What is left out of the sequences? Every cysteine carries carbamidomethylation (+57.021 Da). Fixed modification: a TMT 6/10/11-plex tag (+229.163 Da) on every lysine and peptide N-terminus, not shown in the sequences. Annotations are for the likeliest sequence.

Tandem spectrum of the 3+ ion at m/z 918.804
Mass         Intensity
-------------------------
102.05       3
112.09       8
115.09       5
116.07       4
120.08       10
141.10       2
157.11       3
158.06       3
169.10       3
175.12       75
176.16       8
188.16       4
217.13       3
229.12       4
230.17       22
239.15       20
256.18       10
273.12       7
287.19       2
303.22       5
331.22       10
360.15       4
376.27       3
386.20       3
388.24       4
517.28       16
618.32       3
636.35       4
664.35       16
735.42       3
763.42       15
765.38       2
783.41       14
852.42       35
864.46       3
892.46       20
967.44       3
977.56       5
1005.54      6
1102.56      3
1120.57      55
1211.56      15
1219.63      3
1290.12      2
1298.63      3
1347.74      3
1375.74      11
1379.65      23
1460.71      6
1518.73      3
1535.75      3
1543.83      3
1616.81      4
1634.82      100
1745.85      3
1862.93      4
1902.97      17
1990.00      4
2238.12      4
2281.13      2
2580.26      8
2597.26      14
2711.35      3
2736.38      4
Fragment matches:
102.05: immonium E
112.09: immonium R-17
120.08: immonium F
141.10: int. PA-28
157.11: y1-18
169.10: int. PA
175.12: y1
229.12: int. VE
230.17: cleaved tag
256.18: int. VR
273.12: y2-17
303.22: a1
331.22: b1
360.15: int. PFD
386.20: y3-17
388.24: b2
517.28: b3
618.32: y6
636.35: a4
664.35: b4
735.42: a5
763.42: b5
765.38: y7
852.42: y8
864.46: a6
892.46: b6
967.44: y9
1005.54: b7
1102.56: b8-18
1120.57: b8
1211.56: y11
1219.63: b9
1347.74: a10
1375.74: b10
1379.65: y13
1518.73: y14-17
1535.75: y14
1543.83: b12
1616.81: y15-18
1634.82: y15
1862.93: y17
1902.97: b15
1990.00: b16
2238.12: y20
2281.13: b19
2580.26: b22
Rank 1: TGEFVELDVRPAPFDSFGSALDR
Match probability: 0.99
Next best: none
Molecular formula: C121[13C]4H189N30[15N]O39
Monoisotopic mass: 2753.3863 Da
Matched intensity: 84%
Backbone bonds with an ion: 17 of 22
Organism: Nematostella vectensis
Measured neutral mass: 2753.390 Da
Order taken from the database: P11-A12, P13-F14, G18-S19, A20-D22

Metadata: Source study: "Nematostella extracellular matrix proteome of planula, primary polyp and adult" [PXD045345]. The sample was obtained from Nematostella vectensis. Digestion was done with trypsin. Run on Q Exactive.